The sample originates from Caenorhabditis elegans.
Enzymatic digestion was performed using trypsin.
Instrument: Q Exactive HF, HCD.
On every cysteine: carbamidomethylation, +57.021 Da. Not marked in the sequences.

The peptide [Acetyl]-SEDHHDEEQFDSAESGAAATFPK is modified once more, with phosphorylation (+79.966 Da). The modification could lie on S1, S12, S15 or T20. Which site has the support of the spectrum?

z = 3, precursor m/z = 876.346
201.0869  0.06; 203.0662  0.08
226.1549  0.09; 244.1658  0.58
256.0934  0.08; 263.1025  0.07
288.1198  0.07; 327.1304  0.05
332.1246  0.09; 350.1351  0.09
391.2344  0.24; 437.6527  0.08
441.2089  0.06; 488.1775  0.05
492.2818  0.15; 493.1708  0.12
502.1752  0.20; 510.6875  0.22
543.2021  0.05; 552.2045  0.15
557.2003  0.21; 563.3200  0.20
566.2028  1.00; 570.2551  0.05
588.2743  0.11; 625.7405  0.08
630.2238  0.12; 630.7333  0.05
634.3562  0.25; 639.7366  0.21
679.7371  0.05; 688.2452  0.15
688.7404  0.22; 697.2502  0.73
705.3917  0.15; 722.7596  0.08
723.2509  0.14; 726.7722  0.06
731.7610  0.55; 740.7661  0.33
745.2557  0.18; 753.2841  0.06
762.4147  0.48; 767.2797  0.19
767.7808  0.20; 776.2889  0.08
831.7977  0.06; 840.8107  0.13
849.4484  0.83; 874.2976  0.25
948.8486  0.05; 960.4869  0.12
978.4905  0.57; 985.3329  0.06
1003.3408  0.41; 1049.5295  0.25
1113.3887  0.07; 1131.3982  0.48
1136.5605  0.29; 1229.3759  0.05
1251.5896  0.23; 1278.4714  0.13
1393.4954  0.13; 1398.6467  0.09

Placement on S1 fits y12 at 1136.5605, y13 at 1251.5896 and y14 at 1398.6467; placement on S12 does not. The assignment to S1 agrees with y9 at 849.4484, y10 at 978.4905 and y12 at 1136.5605, while the assignment to S15 does not. There is a fit between y8 at 762.4147, y9 at 849.4484 and y10 at 978.4905 and S1, and none between y8 at 762.4147, y9 at 849.4484 and y10 at 978.4905 and T20. The location is S1: [Acetyl]-S[Phospho]EDHHDEEQFDSAESGAAATFPK.

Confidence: 99%
Assignments: b9-H3PO4^2 = 566.2028, y9 = 849.4484, b11-H3PO4^2 = 697.2502, y2 = 244.1658, y10 = 978.4905, y8 = 762.4147, b9-H3PO4 = 1131.3982, b8-H3PO4 = 1003.3408, b12-H3PO4^2 = 740.7661, y12 = 1136.5605, y6 = 634.3562, y11 = 1049.5295, b7-H3PO4 = 874.2976, y3 = 391.2344, y13 = 1251.5896, b10-H3PO4^2 = 639.7366, y5 = 563.3200, b8-H3PO4^2 = 502.1752, b6-H3PO4 = 745.2557, y4 = 492.2818, y7 = 705.3917, b11-H3PO4 = 1393.4954, b10-H3PO4 = 1278.4714, b14-H3PO4^2 = 840.8107, b4-H3PO4 = 493.1708, y10-H2O = 960.4869, b5-H3PO4 = 630.2238, FDS internal = 350.1351, y14 = 1398.6467, FDS-H2O internal = 332.1246, y2-H2O = 226.1549, b7-H3PO4^2 = 437.6527, b13-H3PO4^2 = 776.2889, DS internal = 203.0662, FD internal = 263.1025, SAE internal = 288.1198, AE internal = 201.0869, b9 = 1229.3759